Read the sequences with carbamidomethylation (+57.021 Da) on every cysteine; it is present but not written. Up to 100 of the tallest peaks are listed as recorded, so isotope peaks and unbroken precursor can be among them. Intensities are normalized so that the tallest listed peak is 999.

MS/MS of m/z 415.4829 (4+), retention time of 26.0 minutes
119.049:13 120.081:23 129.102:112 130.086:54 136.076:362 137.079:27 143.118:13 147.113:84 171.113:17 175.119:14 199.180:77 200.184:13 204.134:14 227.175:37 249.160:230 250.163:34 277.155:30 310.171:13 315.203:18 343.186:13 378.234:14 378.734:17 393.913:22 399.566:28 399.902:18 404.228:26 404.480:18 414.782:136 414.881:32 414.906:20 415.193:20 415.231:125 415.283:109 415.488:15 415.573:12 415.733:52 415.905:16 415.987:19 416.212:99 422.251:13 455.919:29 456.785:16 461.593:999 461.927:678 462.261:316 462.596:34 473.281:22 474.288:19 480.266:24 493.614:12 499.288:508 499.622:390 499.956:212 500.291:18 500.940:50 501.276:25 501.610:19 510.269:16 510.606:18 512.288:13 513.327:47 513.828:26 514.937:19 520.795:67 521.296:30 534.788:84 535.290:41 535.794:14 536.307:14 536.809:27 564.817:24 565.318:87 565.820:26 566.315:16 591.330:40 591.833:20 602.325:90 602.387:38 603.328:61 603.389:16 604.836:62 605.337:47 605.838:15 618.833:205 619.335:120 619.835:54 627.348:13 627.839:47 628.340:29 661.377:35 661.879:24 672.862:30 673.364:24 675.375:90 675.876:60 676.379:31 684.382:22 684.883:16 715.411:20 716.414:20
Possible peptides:
1. YLWRPASNRSLPAK (fairly confident, 90%)
Calculated monoisotopic mass: 1657.9053 Da
Precursor error: -1.7 ppm
Observed mass: 1657.902 Da
Labelled peaks:
- 461.593: y12+++
- 461.927: y12+++ 13C
- 499.288: y13+++
- 499.622: y13+++ 13C
- 136.076: immonium Y
- 462.261: y12+++ 13C2
- 249.160: a2
- 499.956: y13+++ 13C2
- 129.102: y1-H2O
- 147.113: y1
- 520.795: y10++
- 130.086: y1-NH3
- 462.596: y12+++ 13C3
- 250.163: a2 13C
- 521.296: y10++ 13C
- 277.155: b2
- 672.862: b11++
- 399.566: y11+++
- 137.079: immonium Y 13C
- 673.364: b11++ 13C
- 399.902: y11+++ 13C
- 500.291: y13+++ 13C3
- 315.203: y3
- 343.186: internal-WR
- 310.171: b4++

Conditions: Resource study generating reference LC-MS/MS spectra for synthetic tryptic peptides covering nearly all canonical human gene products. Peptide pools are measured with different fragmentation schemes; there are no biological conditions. Sample details: run type: standard. MS2 fragmentation method: HCD. The sample consists of synthetic peptides.